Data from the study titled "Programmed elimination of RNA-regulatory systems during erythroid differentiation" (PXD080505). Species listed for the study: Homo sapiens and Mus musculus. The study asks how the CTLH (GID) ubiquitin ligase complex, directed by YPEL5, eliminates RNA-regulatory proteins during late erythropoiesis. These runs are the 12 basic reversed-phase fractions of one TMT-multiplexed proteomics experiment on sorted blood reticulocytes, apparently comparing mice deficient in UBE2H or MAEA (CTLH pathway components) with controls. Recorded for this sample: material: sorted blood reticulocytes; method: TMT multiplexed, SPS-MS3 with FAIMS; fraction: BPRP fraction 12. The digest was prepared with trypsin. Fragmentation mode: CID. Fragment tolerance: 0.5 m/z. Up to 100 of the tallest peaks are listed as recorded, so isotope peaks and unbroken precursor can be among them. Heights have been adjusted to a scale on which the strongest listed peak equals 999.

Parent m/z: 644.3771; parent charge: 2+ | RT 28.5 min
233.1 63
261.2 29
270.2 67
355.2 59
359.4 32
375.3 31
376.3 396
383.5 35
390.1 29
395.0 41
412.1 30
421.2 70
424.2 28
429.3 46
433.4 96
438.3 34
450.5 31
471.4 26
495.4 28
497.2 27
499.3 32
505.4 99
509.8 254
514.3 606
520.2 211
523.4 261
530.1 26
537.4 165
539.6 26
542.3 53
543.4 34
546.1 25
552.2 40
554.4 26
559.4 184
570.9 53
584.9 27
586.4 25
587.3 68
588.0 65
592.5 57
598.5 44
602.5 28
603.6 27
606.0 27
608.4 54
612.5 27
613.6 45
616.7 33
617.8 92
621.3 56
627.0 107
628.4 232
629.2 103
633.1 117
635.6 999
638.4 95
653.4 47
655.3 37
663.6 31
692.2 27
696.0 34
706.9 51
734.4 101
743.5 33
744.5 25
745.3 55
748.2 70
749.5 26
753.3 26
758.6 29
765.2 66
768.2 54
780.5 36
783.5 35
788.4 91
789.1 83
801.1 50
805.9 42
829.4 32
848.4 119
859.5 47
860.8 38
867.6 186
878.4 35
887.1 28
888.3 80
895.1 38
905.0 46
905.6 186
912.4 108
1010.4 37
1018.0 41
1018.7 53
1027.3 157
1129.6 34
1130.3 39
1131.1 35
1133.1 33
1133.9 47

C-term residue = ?
K (lysine).

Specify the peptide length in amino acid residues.
Peptide length = 11 residues.

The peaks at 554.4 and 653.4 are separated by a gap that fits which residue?
Here the gap is 99.0, a match for valine (V) with its residue mass of 99.1.

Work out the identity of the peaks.
p-H2O(2+): 635.6
y1: 376.3
y8(2+): 509.8
y3: 520.2
y7: 905.6
y9(2+): 559.4
b6-NH3: 537.4
y6: 848.4
b10: 912.4
y5: 734.4
y2: 433.4
b3: 270.2
y8: 1018.7
b7: 653.4
b6: 554.4

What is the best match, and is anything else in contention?
VAVLGNVDSGK(tmt) [near certain]

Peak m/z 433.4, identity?
m/z 433.4 corresponds to y2, i.e. the last 2 residues (GK), charge 1+.